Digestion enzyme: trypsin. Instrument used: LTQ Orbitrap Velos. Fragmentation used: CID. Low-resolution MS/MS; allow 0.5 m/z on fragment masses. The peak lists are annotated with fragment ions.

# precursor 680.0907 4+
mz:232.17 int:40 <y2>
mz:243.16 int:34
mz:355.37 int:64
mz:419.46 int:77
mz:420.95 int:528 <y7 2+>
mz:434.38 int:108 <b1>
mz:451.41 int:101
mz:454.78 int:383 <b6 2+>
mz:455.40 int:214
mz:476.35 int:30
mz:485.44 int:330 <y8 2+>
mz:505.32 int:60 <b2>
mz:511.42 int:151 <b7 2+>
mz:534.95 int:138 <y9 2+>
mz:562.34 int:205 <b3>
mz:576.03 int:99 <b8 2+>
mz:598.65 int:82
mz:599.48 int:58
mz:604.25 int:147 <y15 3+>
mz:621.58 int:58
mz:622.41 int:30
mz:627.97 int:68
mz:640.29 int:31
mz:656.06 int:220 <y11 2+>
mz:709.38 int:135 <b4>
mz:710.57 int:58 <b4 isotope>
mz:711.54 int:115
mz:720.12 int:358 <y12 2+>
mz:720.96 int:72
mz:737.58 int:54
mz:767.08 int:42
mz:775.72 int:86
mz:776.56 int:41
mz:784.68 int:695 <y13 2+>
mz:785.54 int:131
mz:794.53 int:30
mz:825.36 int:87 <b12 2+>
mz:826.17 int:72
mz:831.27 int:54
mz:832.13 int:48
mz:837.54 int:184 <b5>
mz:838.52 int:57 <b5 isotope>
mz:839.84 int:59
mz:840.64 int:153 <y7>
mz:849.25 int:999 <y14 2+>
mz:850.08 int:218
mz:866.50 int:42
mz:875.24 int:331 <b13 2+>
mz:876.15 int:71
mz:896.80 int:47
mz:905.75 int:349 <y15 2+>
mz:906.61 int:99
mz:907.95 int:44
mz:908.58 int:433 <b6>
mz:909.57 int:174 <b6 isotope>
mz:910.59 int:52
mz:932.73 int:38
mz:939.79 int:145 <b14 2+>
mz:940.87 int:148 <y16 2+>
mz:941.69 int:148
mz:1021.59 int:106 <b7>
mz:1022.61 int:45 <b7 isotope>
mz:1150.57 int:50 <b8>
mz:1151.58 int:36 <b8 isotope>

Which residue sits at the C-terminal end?
R = arginine.

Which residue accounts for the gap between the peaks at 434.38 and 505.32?
The residue mass of alanine (A) is 71.04, which matches the gap of 70.94.

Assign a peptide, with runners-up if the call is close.
1. (itraq8)-EAGFQALEEQNQVEPREPEGR | secure

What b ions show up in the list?
b1, b2, b3, b4, b5, b6, b7, b8, b12, b13 and b14.

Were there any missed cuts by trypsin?
1 in total, after R16.

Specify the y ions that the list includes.
y2, y7, y8, y9, y11, y12, y13, y14, y15 and y16.

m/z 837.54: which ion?
m/z 837.54: b5, the first 5 residues (EAGFQ), charge 1+.